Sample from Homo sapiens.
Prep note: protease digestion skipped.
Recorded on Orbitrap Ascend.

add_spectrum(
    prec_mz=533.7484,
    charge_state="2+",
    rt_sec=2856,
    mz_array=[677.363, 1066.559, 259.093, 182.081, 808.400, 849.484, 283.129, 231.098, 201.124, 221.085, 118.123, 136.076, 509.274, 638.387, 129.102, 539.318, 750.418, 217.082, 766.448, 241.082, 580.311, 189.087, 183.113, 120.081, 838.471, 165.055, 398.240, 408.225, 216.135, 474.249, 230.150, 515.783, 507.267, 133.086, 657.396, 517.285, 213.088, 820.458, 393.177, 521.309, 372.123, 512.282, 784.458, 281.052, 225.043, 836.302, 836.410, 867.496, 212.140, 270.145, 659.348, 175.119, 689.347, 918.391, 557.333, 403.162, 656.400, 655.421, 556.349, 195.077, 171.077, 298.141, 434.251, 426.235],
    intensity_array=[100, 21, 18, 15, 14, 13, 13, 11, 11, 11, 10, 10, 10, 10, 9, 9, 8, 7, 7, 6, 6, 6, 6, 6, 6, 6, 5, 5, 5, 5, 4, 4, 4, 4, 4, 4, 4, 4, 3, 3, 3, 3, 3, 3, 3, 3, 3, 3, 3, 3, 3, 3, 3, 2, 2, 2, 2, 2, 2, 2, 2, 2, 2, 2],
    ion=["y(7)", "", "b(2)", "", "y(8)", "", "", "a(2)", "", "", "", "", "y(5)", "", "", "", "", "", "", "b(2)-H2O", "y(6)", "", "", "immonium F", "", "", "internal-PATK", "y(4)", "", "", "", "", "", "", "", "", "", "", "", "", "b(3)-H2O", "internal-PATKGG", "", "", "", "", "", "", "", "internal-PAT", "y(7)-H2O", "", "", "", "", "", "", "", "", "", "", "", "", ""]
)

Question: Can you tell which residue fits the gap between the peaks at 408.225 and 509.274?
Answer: It works out to 101.049, which fits threonine (T) (residue mass 101.048).

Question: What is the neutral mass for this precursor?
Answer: Subtract 1.00728 from the m/z and multiply the result by 2: 1065.482 Da.

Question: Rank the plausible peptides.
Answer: {"EEMPATKGGF": "very high"}

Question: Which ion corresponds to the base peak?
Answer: The peak at m/z 677.363 belongs to y(7), i.e. the last 7 residues (PATKGGF), charge 1+.

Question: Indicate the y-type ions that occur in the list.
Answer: y4, y5, y6, y7 and y8.

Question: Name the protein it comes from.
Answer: Nuclear pore complex protein Nup153 (NUP153, P49790), residues 1073 to 1082.